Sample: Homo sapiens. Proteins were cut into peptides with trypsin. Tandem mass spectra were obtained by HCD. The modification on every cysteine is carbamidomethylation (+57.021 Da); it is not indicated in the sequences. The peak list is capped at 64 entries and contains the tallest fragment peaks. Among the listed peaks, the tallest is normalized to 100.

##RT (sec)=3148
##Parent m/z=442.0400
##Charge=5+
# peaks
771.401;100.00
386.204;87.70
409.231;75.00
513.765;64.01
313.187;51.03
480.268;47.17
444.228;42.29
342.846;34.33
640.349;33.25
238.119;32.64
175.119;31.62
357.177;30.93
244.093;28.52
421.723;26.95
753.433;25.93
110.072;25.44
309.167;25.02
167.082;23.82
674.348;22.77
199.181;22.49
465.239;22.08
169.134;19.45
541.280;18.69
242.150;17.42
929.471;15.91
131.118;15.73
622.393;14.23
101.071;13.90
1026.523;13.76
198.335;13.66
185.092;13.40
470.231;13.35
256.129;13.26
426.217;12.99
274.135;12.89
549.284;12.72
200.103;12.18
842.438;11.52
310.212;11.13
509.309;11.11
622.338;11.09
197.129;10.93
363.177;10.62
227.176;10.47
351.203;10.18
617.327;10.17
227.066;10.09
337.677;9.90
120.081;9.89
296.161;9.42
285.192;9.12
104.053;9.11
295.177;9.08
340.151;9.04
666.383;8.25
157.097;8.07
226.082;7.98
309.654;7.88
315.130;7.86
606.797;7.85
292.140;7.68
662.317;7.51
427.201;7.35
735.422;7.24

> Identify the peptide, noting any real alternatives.
QALMPVILQDAPSAPGHAPHR (99%)

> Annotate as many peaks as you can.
[(175.119, "y1+"), (409.231, "y3+"), (480.268, "y4+"), (617.327, "y5+"), (309.167, "y5++"), (674.348, "y6+"), (337.677, "y6++"), (771.401, "y7+"), (386.204, "y7++"), (842.438, "y8+"), (421.723, "y8++"), (929.471, "y9+"), (465.239, "y9++"), (1026.523, "y10+"), (513.765, "y10++"), (342.846, "y10+++"), (549.284, "y11++"), (606.797, "y12++"), (200.103, "b2+"), (313.187, "b3+"), (444.228, "b4+"), (541.280, "b5+"), (640.349, "b6+"), (753.433, "b7+"), (662.317, "y13-NH3++"), (295.177, "b3-H2O+"), (296.161, "b3-NH3+"), (426.217, "b4-H2O+"), (427.201, "b4-NH3+"), (622.338, "b6-H2O+"), (735.422, "b7-H2O+"), (101.071, "a1+"), (285.192, "a3+"), (157.097, "internal-PS-CO"), (167.082, "internal-PS-H2O"), (169.134, "internal-PV-CO"), (185.092, "internal-PS"), (197.129, "internal-PV"), (199.181, "internal-IL-CO"), (227.176, "internal-IL"), (238.119, "internal-APS-H2O"), (242.150, "internal-LQ"), (244.093, "internal-QD"), (256.129, "internal-APS"), (292.140, "internal-PGH"), (310.212, "internal-PVI"), (315.130, "internal-QDA"), (357.177, "internal-LQD"), (363.177, "internal-APGH"), (666.383, "internal-PVILQD"), (104.053, "immonium M"), (110.072, "immonium H")]

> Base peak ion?
m/z 771.401 is assigned as y7+, that is, the last 7 residues (PGHAPHR), charge 1+.

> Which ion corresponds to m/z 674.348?
For m/z 674.348, the assignment is y6+: the last 6 residues (GHAPHR), charge 1+.

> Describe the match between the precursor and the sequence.
We calculate m/z 442.0368, so the error is +7.2 ppm.

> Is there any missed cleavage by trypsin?
The peptide contains none.